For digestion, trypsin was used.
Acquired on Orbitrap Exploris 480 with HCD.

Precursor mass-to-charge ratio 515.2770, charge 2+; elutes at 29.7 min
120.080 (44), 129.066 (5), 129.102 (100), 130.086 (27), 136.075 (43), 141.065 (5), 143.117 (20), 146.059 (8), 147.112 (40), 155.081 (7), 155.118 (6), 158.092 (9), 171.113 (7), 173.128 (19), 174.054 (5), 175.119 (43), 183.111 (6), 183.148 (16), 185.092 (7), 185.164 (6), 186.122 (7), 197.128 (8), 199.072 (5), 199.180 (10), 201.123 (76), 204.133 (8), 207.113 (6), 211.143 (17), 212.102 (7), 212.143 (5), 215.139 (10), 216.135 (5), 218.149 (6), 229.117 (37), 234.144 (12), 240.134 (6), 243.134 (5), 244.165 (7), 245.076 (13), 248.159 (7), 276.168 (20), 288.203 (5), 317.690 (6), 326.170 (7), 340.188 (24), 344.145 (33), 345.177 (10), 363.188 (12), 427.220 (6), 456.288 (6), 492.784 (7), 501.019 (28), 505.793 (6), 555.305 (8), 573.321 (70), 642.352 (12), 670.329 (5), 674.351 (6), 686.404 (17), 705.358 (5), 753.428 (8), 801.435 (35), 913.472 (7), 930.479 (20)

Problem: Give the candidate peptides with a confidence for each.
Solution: VEDLPIESK (99%)

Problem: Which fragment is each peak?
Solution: 129.102 (y1-H2O) | 201.123 (a2) | 573.321 (y5) | 147.112 (y1) | 229.117 (b2) | 801.435 (y7) | 344.145 (b3) | 130.086 (y1-NH3) | 340.188 (int(PIE)) | 930.479 (y8) | 686.404 (y6) | 363.188 (y3) | 234.144 (y2) | 345.177 (y3-H2O) | 555.305 (y5-H2O) | 326.170 (int(DLP)) | 427.220 (int(PIES)) | 216.135 (y2-H2O)

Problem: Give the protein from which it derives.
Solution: Protein translocase subunit SECA1, chloroplastic (SECA1, Q9SYI0), residues 759 to 767; the same sequence is also encoded elsewhere (other genes: 5).

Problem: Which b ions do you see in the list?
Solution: b2 and b3.

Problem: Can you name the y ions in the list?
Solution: y1, y2, y3, y5, y6, y7 and y8.